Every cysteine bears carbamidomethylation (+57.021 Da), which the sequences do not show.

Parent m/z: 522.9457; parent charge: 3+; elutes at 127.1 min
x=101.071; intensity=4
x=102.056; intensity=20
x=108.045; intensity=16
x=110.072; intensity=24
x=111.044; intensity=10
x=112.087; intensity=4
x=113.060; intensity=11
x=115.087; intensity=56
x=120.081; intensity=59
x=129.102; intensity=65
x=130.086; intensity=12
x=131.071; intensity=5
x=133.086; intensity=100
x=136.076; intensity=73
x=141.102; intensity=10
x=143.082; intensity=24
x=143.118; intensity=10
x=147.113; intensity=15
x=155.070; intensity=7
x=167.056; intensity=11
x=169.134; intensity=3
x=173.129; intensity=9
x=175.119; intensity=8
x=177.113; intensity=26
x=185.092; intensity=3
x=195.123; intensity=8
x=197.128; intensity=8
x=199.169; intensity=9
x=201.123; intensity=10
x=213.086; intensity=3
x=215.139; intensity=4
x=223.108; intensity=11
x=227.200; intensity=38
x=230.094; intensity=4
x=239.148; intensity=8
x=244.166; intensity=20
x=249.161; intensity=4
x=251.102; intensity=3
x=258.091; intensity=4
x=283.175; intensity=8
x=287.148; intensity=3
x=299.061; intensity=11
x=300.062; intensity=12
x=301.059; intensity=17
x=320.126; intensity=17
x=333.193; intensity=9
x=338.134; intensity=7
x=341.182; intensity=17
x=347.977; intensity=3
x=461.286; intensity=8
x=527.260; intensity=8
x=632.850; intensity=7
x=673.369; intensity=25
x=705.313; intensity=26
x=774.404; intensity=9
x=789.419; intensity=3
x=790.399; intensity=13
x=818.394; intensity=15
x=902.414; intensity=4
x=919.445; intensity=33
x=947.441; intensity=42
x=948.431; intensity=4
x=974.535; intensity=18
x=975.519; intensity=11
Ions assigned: 115.09 [a_2], 129.10 [y_1-H2O], 130.09 [y_1-NH3], 136.08 [immonium Y], 143.08 [b_2], 147.11 [y_1], 320.13 [SSY-H2O internal], 333.19 [y_2], 338.13 [SSY internal], 341.18 [PDK internal], 461.29 [y_3], 527.26 [PDKW internal], 673.37 [y_5], 974.54 [y_8]
Possible identities:
1. AASSYLSLTPDKWK (confidence 90%)
Formula: C72H111N17O22
Calculated monoisotopic mass: 1565.8090 Da
Explained intensity: 34%
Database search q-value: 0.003
Observed mass: 1565.815 Da
Specificity: one end was not made by the enzyme

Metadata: Sample: Canis lupus familiaris. Pooled serum digested with trypsin, optionally ProteoMiner-enriched or SCX-fractionated (100, 200, 400 mM NH4HCO3); iRT peptides added; nanoLC 120 min gradient, Q Exactive Plus DDA Top10. The sample: material: serum; extract: SCX elution 100 mM NH4HCO3. Protein cleavage by trypsin.